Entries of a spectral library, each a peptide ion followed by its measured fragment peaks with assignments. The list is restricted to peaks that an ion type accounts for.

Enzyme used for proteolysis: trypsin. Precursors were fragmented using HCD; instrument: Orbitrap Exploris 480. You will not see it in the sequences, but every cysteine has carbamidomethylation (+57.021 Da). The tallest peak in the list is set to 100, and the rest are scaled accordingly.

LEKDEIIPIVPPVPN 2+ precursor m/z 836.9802
133.061 3 [y(1)]
169.133 7 [int VP-28]
183.150 2 [int IP-28]
197.128 7 [int VP]
211.144 3 [int IP]
213.087 10 [y(2)-17]
215.139 2 [a(2)]
230.113 99 [y(2)]
294.181 20 [int VPP]
310.214 4 [int PIV]
358.162 2 [int DEI]
393.249 3 [int VPPV]
471.242 4 [int DEII]
486.257 5 [b(4)]
506.260 7 [y(5)-17]
523.287 100 [y(5)]
603.386 15 [int PIVPPV]
615.295 4 [b(5)]
622.355 4 [y(6)]
710.372 3 [b(6)-18]
728.381 15 [b(6)]
823.451 3 [b(7)-18]
828.466 2 [prec-17^2]
832.495 22 [y(8)]
841.465 41 [b(7)]
1051.600 9 [b(9)]
1122.677 3 [a(10)]
1132.650 2 [b(10)-18]
1150.672 51 [b(10)]
1443.846 15 [b(13)]
Confidence: almost certain